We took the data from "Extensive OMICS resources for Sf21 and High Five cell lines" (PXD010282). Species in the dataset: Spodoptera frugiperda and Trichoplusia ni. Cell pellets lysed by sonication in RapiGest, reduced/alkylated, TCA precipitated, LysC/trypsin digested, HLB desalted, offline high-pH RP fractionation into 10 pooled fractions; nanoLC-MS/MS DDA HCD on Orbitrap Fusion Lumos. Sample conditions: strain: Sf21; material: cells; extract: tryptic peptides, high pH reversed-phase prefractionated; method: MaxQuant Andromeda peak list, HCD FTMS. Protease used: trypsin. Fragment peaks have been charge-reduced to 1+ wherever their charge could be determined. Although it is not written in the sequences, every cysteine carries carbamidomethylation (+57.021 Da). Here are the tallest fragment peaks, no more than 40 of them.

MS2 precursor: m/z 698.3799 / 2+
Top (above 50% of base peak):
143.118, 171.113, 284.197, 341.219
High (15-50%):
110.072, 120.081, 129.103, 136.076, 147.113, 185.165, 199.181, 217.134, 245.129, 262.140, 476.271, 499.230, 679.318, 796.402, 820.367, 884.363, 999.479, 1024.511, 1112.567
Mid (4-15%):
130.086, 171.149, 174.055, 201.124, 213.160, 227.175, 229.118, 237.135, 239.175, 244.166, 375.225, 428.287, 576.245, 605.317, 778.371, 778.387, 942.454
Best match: AVLLGFW(kyn)ETLDK 90%
Mods: oxidation to kynurenine on W7 | Theoretical neutral mass: 1394.7446 Da | Precursor error: +0.5 ppm | Matched intensity: 58% | Cleavages seen: 9 of 11 | Observed mass: 1394.745 Da
Marked peaks: 120.081 = imm(F); 129.103 = y1-H2O; 130.086 = y1-NH3; 143.118 = a2; 147.113 = y1; 171.113 = b2; 185.165 = VL-CO internal; 199.181 = LL-CO internal; 201.124 = LD-CO internal; 213.160 = VL internal; 227.175 = LL internal; 229.118 = LD internal; 262.140 = y2; 284.197 = b3; 375.225 = y3; 476.271 = y4; 605.317 = y5; 778.371 = y6-NH3; 942.454 = y7; 999.479 = y8; 1112.567 = y9